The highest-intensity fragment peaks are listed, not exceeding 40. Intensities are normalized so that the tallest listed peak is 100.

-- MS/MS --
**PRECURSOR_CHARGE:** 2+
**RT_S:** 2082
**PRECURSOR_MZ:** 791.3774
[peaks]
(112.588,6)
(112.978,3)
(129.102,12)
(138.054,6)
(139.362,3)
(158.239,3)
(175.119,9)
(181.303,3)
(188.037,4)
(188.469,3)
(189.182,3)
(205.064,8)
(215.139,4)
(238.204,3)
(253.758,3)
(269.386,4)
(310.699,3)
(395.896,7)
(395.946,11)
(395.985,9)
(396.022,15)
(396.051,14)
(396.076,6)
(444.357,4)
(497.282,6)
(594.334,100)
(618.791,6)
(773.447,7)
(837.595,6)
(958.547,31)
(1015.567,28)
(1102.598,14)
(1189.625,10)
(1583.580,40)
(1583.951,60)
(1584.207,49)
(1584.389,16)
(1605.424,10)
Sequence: GM(+15.99)MGSSGPAPVPPPAGR
Reliability: near certain, 98%
Modifications: oxidation on M2
Molecular formula: C66H108N20O21S2
Theoretical neutral mass: 1580.7439 Da
Share of listed intensity explained: 39%
Backbone bonds with an ion: 8 of 16
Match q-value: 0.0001
Neutral mass: 1580.740 Da
Interpreted peaks: y1 (175.119), b2 (205.064), y5 (497.282), y6 (594.334), y10 (958.547), y11 (1015.567), y12 (1102.598), y13 (1189.625)

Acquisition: Organism(s): Schistosoma mansoni. Proteins were cut into peptides with trypsin. The instrument used was Q Exactive HF.